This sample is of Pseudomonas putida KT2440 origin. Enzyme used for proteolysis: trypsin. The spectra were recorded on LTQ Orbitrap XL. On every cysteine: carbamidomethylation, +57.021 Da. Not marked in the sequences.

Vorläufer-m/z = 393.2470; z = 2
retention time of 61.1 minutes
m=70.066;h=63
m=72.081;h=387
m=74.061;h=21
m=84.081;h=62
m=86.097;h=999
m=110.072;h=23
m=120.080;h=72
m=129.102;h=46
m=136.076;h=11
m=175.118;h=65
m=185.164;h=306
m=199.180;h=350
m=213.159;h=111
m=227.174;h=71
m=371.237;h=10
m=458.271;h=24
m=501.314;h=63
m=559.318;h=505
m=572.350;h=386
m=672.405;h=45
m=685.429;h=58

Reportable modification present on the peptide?
No reportable modification.

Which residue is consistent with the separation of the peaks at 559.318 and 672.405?
Gap 113.087: leucine or isoleucine (L/I), residue mass 113.084.

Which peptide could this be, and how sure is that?
IITSPVR (very high)

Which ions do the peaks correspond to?
* 70.066 = Imm-P
* 72.081 = Imm-V
* 74.061 = Imm-T
* 86.097 = Imm-L/I
* 175.118 = y1
* 199.180 = a2
* 227.174 = b2
* 371.237 = y3
* 458.271 = y4
* 559.318 = y5
* 672.405 = y6

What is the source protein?
Probable septum site-determining protein MinC (minC, Q88M41), residues 146 to 152.